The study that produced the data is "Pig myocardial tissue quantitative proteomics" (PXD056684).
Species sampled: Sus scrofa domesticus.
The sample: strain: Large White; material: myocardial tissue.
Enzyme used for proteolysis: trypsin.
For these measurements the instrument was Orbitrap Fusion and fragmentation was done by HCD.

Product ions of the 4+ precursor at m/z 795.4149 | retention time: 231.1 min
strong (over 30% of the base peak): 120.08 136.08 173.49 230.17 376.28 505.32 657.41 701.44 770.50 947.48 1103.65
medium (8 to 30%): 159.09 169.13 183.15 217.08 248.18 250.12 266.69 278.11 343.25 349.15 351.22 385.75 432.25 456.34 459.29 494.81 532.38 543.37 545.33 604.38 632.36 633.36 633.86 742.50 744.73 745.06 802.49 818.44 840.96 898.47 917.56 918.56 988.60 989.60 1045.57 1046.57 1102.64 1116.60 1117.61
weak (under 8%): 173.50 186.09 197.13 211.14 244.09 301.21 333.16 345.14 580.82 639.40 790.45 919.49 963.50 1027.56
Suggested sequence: (+229.16)-AMLSWEPPLEDGGSEITNYIVDK(+229.16)R
Chance of being right: 90%
Calculated monoisotopic mass: 3177.6422 Da
Error: -3.7 ppm
Explained intensity: 23%
Bonds covered: 9 of 23
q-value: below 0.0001
Measured neutral mass: 3177.630 Da
Residues the ladder does not order: P7-E10, G12-D22, K23-R24
Assignments: 136.08 (imm Y) | 159.09 (imm W) | 230.17 (cleaved tag) | 266.69 (y2++) | 301.21 (b1) | 432.25 (b2) | 532.38 (y2) | 545.33 (b3) | 632.36 (b4) | 744.73 (y18+++) | 745.06 (y18+++ iso1) | 790.45 (a5) | 818.44 (b5) | 840.96 (y13++) | 898.47 (y14++) | 919.49 (a6) | 947.48 (b6)
Further peaks fit a co-eluting peptide: (+229.16)-LLSNLFANYAGADTPVEK(+229.16) (3+, m/z 794.44): 376.28 (y1) | 456.34 (b2) | 505.32 (y2) | 543.37 (b3) | 604.38 (y3) | 657.41 (b4) | 701.44 (y4) | 770.50 (b5) | 802.49 (y5) | 917.56 (b6) | 988.60 (b7) | 1045.57 (y8) | 1102.64 (b8)